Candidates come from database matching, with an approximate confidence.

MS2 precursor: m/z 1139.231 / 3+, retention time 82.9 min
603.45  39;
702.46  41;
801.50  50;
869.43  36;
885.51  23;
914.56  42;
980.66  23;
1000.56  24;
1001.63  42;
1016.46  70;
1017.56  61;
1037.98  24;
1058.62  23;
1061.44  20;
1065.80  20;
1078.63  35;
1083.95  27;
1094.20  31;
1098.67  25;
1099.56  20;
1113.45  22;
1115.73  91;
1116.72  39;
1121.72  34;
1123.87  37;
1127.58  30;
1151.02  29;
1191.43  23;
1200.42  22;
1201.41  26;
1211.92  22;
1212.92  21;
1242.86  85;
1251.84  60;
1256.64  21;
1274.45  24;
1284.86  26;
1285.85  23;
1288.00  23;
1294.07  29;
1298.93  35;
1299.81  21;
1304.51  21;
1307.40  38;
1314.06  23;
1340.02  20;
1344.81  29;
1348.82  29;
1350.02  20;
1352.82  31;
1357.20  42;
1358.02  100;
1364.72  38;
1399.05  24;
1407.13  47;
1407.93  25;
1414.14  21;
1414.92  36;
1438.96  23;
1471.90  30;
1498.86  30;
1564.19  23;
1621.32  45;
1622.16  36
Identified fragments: 603.45 y(5)+; 702.46 y(6)+ +V; 801.50 y(7)+ +V; 914.56 y(8)+ +I; 1001.63 y(9)+ +S; 1115.73 y(10)+ +N; 1123.87 y(20)++; 1274.45 y(23)++ +M[+15.9949]PG; 869.43 b(8)+; 1016.46 b(9)+ +M[+15.9949]; 1113.45 b(10)+ +P; 980.66 b(18)++; 1037.98 b(19)++ +D; 1151.02 b(21)++ +LI; 1251.84 b(23)++ +NS; 1358.02 b(25)++ +IV; 1407.13 b(26)++ +V; 1471.90 b(27)++ +E; 1621.32 b(30)++ +EGL; 1098.67 y(10)-NH3+; 1242.86 b(23)-H2O++; 1348.82 b(25)-H2O++; 1099.56 y(10)-NH3+ M+1; 1116.72 y(10)+ M+1
What it could be:
1. LPEGIEMVM[+15.9949]PGDN[+0.9840]VTMEVDLINSIVVEEGLR - 0.40
2. LPEGIEMVM[+15.9949]PGDNVTMEVDLINSIVVEEGLR at M+1 - 0.15
3. LPEGIEMVM[+15.9949]PGDNVTMEVDLIN[+0.9840]SIVVEEGLR - 0.10
Observed mass: 3414.671 Da

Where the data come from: The analysed material came from Clostridioides difficile 630. The digestion used trypsin. Instrument: LTQ Orbitrap Velos; fragmentation: CID. The fragment scans are low resolution (about ±0.5 m/z).